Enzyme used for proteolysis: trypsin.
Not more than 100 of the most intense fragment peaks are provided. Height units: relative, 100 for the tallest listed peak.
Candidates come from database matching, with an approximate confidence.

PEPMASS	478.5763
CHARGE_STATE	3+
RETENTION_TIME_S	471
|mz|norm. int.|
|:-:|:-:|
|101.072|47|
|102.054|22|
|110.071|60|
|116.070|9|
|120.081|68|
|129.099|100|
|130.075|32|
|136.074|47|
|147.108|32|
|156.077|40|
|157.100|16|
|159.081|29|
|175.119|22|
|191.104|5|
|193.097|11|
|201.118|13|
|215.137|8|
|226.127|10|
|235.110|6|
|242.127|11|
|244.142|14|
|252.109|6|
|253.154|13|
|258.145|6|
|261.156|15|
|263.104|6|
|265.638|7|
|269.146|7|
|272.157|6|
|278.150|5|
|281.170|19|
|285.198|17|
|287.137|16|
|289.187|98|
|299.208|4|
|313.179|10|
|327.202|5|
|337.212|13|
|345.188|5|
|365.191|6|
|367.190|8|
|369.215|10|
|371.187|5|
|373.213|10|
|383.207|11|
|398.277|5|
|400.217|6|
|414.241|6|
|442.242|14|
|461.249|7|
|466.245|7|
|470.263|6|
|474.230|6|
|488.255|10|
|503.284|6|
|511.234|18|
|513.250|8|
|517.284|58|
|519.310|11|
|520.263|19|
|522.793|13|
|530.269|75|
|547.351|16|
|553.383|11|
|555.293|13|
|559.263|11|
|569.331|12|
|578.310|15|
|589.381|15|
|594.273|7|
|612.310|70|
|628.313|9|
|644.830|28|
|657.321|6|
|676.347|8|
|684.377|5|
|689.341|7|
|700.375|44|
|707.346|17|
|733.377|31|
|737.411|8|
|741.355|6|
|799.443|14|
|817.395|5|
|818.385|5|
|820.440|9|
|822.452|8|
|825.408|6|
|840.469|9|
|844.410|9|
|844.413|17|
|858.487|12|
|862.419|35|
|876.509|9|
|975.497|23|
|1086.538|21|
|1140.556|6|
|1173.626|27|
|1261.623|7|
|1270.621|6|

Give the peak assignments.
156.08 is y1 +H, 383.21 is y3 +NL, 520.26 is y4 +H, 676.35 is y6 +GV, 733.38 is y7 +G, 367.19 is y7++, 862.42 is y8 +E, 975.50 is y9 +L, 488.26 is y9++, 1261.62 is y12 +SAQ, 365.19 is y3-H2O, 844.41 is y8-H2O, 1086.54 is y10-NH3, 741.36 is b8-NH3, 101.07 is immonium Q, 102.05 is immonium E, 110.07 is immonium H

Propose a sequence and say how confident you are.
TASAQLEGGVHNLH
Assignment confidence: firm, 99%

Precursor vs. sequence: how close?
The expected m/z is 478.5759, making the error +0.8 ppm.

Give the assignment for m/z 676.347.
At m/z 676.347: y6, corresponding to the last 6 residues (GVHNLH), charge 1+.

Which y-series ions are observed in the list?
y1, y3, y4, y6, y7, y8, y9 and y12.